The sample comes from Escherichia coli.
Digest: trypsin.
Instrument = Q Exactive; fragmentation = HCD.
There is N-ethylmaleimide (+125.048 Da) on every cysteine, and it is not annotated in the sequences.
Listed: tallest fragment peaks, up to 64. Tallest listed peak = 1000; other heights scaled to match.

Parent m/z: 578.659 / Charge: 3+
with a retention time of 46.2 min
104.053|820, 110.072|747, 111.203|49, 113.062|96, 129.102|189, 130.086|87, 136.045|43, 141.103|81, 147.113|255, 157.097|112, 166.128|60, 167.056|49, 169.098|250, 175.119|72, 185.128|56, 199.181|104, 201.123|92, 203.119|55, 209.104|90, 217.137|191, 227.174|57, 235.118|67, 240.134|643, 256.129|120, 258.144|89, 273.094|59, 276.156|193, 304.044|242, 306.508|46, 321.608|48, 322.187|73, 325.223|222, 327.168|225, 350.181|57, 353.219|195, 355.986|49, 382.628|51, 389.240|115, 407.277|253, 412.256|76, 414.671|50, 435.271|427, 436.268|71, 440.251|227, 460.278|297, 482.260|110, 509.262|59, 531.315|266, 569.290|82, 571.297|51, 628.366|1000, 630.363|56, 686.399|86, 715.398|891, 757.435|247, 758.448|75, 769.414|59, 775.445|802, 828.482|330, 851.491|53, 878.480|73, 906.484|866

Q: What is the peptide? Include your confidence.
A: ILAHPATAMISPAALEK
Confidence in the match: 0.99

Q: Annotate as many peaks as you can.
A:
ion	m/z
y6	628.366
y7	715.398
b9	906.484
imm. M	104.053
b8	775.445
imm. H	110.072
internal-PAA	240.134
b4	435.271
y8	828.482
y4	460.278
y5	531.315
y1	147.113
a4	407.277
internal-PA	169.098
b8-H2O	757.435
internal-SPAA	327.168
internal-PAAL	353.219
y2	276.156
y1-H2O	129.102
internal-SPA	256.129
y3	389.240
internal-PAALE	482.260
a2	199.181
internal-IS	201.123
internal-AH	209.104
y2-H2O	258.144
y1-NH3	130.086
b7-H2O	686.399
internal-PA-CO	141.103
internal-LAH	322.187
internal-HP	235.118
b2	227.174
internal-LA	185.128

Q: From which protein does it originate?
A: Glutathione-binding protein GsiB (gsiB, Q8X6V9), residues 157 to 173.

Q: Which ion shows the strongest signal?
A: m/z 628.366 is y6: the last 6 residues (PAALEK), charge 1+.